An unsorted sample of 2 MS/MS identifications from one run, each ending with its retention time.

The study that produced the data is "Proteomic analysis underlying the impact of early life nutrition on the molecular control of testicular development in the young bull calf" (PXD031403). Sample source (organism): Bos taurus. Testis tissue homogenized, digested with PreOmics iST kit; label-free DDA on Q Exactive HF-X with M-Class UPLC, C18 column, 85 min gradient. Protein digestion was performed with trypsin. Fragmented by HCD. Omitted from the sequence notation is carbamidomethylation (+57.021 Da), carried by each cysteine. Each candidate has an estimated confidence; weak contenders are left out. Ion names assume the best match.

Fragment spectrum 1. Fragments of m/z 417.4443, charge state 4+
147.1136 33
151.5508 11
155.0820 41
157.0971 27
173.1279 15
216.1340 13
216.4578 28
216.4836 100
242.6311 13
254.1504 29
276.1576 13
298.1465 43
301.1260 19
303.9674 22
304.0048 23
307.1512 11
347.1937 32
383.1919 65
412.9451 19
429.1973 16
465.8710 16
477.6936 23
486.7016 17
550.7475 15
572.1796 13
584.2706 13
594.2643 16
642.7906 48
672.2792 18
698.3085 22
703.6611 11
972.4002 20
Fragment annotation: 383.1919 (b4), 642.7906 (y11^2+), 298.1465 (y5-H2O^2+), 155.0820 (b2), 147.1136 (y1), 347.1937 (y3), 254.1504 (b3), 157.0971 (int. GV), 477.6936 (y8-H2O^2+), 698.3085 (y12-H2O^2+), 972.4002 (y8), 412.9451 (parent-H2O^4+), 486.7016 (y8^2+), 594.2643 (y10^2+), 550.7475 (y9^2+), 242.6311 (y4^2+), 216.1340 (int. SK), 276.1576 (y2), 307.1512 (y5^2+)
Likeliest peptide: PGVEPSKEDDEHAEK
ID confidence: very strong
RT: 15.9 min

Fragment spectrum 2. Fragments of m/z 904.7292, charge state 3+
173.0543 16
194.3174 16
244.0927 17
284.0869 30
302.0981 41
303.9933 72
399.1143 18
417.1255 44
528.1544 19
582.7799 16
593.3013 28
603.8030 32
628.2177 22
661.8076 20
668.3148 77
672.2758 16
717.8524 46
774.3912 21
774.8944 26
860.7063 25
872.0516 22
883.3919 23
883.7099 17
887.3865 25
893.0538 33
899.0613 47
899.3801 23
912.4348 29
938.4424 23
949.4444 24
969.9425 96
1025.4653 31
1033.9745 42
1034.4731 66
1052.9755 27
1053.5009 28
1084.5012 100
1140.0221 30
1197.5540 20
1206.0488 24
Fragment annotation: 1084.5012 (y19^2+), 969.9425 (y17^2+), 668.3148 (y12^2+), 1034.4731 (y18^2+ isotope), 899.0613 (parent-NH3^3+), 717.8524 (y13^2+), 417.1255 (b4), 1033.9745 (y18^2+), 302.0981 (b3), 603.8030 (y11^2+), 1025.4653 (y18-NH3^2+), 284.0869 (b3-H2O), 1140.0221 (y20-NH3^2+), 912.4348 (y16^2+), 593.3013 (y5), 774.8944 (y14^2+ isotope), 1206.0488 (y21^2+), 949.4444 (y9), 883.3919 (parent-CH4SO^3+), 628.2177 (b6-H2O), 774.3912 (y14^2+), 528.1544 (b5-NH3), 399.1143 (b4-H2O), 244.0927 (int. DQ), 173.0543 (b2)
Likeliest peptide: N[Deamidated]GEDQTQDM[Oxidation]ELVETRPSGDGNFQK
ID confidence: very strong
RT: 44.8 min